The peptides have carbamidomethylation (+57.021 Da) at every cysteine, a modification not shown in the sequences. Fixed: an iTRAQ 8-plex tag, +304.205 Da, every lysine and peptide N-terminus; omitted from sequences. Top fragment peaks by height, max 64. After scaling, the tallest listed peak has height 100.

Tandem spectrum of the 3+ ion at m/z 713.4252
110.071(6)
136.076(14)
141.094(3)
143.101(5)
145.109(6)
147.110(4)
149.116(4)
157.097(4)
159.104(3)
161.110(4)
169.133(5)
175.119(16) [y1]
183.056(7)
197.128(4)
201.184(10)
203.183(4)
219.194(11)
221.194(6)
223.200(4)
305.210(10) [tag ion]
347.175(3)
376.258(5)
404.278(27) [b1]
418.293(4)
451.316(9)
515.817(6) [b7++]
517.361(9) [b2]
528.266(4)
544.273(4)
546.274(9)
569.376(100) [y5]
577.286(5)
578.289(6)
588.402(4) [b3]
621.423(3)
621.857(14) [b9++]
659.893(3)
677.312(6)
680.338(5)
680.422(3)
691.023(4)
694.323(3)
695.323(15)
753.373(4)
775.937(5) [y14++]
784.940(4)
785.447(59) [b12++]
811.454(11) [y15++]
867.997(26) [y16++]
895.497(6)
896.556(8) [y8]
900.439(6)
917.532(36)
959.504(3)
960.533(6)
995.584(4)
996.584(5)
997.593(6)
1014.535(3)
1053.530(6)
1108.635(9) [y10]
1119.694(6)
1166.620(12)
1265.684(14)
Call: VIAATNRPDVLDPALLR
P(correct): 90%
Elemental formula: C88[13C]7H164N27[15N]O27 | Precursor mass error: +0.6 ppm | Share of listed intensity explained: 49% | Cleavages seen: 7 of 16 | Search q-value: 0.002 | From protein: AAA+ ATPase domain-containing protein (PHATRDRAFT_9090, B7FRC7) | Order not shown by the fragments: A4-R7, P8-D9, V10-D12, P13-L16

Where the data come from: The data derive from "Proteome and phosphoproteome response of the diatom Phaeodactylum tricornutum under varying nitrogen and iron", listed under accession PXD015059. Sample origin: Phaeodactylum tricornutum. Protein cleavage by trypsin. Acquisition was done on LTQ Orbitrap Velos.